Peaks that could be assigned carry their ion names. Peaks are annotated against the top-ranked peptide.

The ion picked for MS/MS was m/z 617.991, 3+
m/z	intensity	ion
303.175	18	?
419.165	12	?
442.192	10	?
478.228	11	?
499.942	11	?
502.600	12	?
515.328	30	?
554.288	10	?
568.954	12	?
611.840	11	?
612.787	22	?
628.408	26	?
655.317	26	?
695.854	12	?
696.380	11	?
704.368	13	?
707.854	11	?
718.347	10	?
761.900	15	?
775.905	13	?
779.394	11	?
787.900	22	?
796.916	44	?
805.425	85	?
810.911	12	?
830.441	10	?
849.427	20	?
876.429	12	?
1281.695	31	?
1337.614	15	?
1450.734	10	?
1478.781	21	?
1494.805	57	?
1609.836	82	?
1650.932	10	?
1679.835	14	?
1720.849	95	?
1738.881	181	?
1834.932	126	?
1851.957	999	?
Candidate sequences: no reliable match
Neutral mass: 1850.951 Da

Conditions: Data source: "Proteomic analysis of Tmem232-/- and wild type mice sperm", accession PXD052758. Derived from Mus musculus. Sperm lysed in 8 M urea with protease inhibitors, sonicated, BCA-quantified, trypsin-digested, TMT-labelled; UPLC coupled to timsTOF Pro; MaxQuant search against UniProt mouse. Recorded for this sample: material: sperm from caudal epididymis; time: 8 weeks old; multiplexed genotypes: Tmem232 knockout and wild type. Cleavage enzyme: trypsin. Mass spectrometer: timsTOF Pro. Fragment peaks have been charge-reduced to 1+ wherever their charge could be determined.